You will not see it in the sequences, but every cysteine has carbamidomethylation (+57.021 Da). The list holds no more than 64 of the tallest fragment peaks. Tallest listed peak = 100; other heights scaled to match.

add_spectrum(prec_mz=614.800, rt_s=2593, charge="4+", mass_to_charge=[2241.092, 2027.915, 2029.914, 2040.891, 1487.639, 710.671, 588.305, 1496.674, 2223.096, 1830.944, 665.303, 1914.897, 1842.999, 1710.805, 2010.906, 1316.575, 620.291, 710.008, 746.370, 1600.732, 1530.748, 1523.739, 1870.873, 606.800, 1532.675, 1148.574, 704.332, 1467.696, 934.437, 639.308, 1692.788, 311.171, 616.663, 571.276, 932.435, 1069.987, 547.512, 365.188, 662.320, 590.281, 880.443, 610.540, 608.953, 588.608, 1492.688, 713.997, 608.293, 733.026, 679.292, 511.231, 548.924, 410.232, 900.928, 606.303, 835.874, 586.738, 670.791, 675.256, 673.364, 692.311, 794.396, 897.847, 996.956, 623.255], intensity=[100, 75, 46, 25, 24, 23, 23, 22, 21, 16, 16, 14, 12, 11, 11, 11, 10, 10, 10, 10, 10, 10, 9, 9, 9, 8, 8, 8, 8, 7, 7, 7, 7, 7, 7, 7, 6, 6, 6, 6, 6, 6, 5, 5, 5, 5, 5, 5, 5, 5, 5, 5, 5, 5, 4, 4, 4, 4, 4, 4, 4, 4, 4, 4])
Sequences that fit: {"NTLVNGGGVILEGVYADGTPNTTR, carrying a calcium ion in place of two protons (+37.947 Da) at an undetermined site": "40%"}
Measured neutral mass: 2455.171 Da
Interpreted peaks:
311.17	b3-H2O
571.28	y5-NH3
588.31	y5
610.54	p-NH3⁴⁺
639.31	b7-NH3
746.37	y7
900.93	y17²⁺
932.44	y9
1692.79	b17-H2O
1710.81	b17
1914.90	y19
2010.91	y20-H2O
2223.10	y22-H2O
2241.09	y22

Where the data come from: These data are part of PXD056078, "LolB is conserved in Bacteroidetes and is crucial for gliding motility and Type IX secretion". The sample was sourced from Flavobacterium johnsoniae. Protein digestion was performed with trypsin. Acquisition was done on timsTOF Pro.